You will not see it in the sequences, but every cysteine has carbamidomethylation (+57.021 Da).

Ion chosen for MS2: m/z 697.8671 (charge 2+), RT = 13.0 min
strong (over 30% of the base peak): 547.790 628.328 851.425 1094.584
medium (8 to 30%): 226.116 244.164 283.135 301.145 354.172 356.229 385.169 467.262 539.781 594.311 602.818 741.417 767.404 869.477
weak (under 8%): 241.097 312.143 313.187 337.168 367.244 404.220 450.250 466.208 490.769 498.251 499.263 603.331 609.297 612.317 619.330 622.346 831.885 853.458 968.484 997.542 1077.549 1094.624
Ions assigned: 628.33 (y6); 1094.58 (y10); 547.79 (y10++); 467.26 (int PQQL); 602.82 (y11-H2O++); 741.42 (y7); 385.17 (int PATD); 244.16 (y2); 869.48 (y8); 226.12 (int QP); 283.14 (b3-H2O); 767.40 (b7); 301.15 (b3); 1077.55 (y10-NH3); 997.54 (y9); 499.26 (y9++)
Peptide call: ATQPQQLPATDPK, near certain, 99%
Modified residues: none
Elemental formula: C60H99N17O21
Calculated mass: 1393.7201 Da
Mass error: -0.4 ppm
Bond coverage: 6 of 12
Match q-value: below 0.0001
Protein match: PML-RARA-regulated adapter molecule 1 (Pram1, Q6BCL1)
Residues: 556-568
Measured neutral mass: 1393.720 Da

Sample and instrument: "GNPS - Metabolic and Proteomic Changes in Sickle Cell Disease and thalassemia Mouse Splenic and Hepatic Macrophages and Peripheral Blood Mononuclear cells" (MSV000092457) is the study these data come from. Sample species: Mus musculus. The sample: material: spleen macrophages; health: beta-thalassemia; genotype: Hbbth3/+ (heterozygous beta1/beta2 globin deletion). Enzymatic digestion was performed using trypsin. Run on timsTOF Pro 2.